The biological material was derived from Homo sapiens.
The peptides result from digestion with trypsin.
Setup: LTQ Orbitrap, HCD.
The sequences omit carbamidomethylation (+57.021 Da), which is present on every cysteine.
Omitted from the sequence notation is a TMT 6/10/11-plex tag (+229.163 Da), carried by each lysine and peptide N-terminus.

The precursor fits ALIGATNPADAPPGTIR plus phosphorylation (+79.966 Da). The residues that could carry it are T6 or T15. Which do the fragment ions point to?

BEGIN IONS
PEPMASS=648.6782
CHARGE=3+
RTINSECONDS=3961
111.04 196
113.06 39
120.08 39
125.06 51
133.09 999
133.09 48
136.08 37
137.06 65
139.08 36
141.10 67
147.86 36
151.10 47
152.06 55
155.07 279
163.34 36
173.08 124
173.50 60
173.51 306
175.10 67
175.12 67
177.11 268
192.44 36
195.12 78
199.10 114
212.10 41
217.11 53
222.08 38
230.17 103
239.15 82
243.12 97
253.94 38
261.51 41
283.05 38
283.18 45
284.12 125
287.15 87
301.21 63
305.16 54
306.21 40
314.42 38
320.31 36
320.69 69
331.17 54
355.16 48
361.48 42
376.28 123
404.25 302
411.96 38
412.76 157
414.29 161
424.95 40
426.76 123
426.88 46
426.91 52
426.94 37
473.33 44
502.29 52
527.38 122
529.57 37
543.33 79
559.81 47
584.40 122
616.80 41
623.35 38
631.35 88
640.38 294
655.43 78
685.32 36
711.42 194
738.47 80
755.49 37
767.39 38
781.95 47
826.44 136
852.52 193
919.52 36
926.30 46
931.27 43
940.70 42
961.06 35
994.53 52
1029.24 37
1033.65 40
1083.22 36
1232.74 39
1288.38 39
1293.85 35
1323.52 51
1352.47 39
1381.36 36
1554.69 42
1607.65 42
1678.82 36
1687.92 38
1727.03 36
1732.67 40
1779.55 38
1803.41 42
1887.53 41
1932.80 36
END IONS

It is on T6, making the peptide ALIGAT(+79.97)NPADAPPGTIR. Looking at y6 at 640.38, y7 at 711.42 and y8 at 826.44, the match is with T6, not with T15.

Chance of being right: 0.99
Annotation: [(175.12, "y1"), (230.17, "cleaved tag"), (284.12, "internal PAD"), (301.21, "b1"), (320.69, "y6²⁺"), (355.16, "internal PADA"), (414.29, "b2"), (527.38, "b3"), (543.33, "y5"), (584.40, "b4"), (623.35, "y6-NH3"), (640.38, "y6"), (655.43, "b5"), (711.42, "y7"), (738.47, "b6-H3PO4"), (826.44, "y8"), (852.52, "b7-H3PO4"), (994.53, "y10")]